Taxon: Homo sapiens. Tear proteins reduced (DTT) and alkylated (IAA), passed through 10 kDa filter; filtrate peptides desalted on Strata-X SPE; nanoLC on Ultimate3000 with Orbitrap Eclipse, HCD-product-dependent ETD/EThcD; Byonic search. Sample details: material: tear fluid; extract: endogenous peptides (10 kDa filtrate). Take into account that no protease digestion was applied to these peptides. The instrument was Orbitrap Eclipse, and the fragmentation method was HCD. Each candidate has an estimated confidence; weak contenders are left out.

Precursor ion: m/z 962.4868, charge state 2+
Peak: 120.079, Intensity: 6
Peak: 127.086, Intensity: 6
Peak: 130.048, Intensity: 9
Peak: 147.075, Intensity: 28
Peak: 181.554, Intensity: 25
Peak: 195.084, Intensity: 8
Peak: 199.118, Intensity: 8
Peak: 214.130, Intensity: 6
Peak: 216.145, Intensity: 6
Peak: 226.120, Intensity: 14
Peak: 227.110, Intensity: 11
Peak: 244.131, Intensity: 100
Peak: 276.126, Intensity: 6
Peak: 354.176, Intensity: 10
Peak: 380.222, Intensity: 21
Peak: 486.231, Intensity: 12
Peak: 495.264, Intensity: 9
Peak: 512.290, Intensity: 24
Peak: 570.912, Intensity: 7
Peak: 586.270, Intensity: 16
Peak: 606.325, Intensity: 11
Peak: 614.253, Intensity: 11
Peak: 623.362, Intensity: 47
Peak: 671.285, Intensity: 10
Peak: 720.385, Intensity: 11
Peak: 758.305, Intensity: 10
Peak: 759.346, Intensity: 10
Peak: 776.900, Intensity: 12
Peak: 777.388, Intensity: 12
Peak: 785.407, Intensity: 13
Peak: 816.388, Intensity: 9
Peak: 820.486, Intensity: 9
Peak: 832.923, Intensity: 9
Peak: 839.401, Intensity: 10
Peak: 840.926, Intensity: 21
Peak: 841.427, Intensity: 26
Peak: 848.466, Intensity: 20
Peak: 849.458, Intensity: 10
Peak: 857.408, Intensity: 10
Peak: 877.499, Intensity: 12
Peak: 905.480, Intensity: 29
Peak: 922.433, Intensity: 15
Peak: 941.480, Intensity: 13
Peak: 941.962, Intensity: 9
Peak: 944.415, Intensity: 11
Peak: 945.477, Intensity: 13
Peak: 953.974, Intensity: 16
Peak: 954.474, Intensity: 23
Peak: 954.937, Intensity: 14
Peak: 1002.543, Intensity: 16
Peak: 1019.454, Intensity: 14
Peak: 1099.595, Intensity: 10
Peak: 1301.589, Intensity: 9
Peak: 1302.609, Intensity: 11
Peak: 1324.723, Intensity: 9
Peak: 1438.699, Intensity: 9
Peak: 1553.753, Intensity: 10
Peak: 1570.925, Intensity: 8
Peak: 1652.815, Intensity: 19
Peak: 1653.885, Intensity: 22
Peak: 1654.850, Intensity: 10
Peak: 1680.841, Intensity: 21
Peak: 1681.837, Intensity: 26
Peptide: RSPPGKPQGPPPQGGNQPQ (prob. 0.95); RPSPGKPQGPPPQGGNQPQ (prob. 0.05)
The peaks leave doubt about the order of one residue pair.
Intensity explained: 54%
Bond coverage: 11 of 18
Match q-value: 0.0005
Observed mass: 1922.959 Da
Residues the ladder does not order: R1-G5, P7-Q8, P12-Q13
Peak labels, taking the likeliest candidate: [(244.131, "y2"), (623.362, "b6"), (905.480, "b9"), (147.075, "y1"), (841.427, "b17^2+ 13C"), (1681.837, "b17 13C"), (954.474, "precursor-NH3^2+ 13C"), (1680.841, "b17"), (840.926, "b17^2+"), (848.466, "b8"), (953.974, "precursor-NH3^2+"), (1002.543, "b10"), (922.433, "y9"), (226.120, "y2-H2O"), (486.231, "y4"), (776.900, "b16^2+"), (877.499, "a9"), (227.110, "b2-NH3"), (606.325, "b6-NH3"), (354.176, "y3-H2O"), (1099.595, "b11"), (1324.723, "b13"), (130.048, "y1-NH3"), (495.264, "b5"), (216.145, "a2")]